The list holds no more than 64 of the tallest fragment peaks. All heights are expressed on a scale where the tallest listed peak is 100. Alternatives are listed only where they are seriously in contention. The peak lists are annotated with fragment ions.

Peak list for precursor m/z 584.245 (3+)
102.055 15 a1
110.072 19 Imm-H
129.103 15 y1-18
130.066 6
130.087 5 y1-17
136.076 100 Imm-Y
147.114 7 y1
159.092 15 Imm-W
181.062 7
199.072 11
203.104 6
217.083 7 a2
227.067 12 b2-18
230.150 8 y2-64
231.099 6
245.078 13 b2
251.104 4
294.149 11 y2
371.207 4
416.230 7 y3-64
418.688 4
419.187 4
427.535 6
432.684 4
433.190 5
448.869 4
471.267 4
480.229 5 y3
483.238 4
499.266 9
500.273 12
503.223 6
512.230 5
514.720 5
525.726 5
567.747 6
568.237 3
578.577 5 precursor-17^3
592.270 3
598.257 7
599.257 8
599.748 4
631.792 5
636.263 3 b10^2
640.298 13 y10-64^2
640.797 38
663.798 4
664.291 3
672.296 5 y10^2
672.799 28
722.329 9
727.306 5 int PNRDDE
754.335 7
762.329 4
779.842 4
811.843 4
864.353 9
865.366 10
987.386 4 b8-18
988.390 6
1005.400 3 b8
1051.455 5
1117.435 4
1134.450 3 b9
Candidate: EDYPNRDDEHWM[Oxidation]K
Confidence: 0.99
Runners-up: none close
Modifications: oxidation on M12
Elemental formula: C74H103N21O27S
Calculated monoisotopic mass: 1749.7053 Da
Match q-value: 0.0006
From protein: Succinate dehydrogenase [ubiquinone] flavoprotein subunit, mitochondrial (SDH1, Q00711)
Protein's organism: Saccharomyces cerevisiae
Observed mass: 1749.713 Da

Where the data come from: The sample originates from Saccharomyces cerevisiae. The study screens AMPylated (and phosphorylated) proteins in yeast mitochondria from wild-type cells and cells lacking the SelO-family AMPylase Fmp40. Percoll-purified mitochondria from both strains were analysed label-free, alongside Trx3-myc pull-downs from both backgrounds. A role for Atp16 serine 29 modification in ATP synthase coupling was then tested with point mutants. Percoll-gradient purified mitochondria from YPGlyA-grown cells, guanidine lysis, acetone precipitation, tryptic digestion; Evosep One with Orbitrap Exploris 480, DDA positive mode; searches include phosphoadenosine (HKSTY) and phosphorylation variable modifications. Sample details: material: mitochondria; genotype: wild type; method: Orbitrap Exploris 480, DDA positive mode. Protease used: trypsin. Tandem mass spectra were obtained by HCD.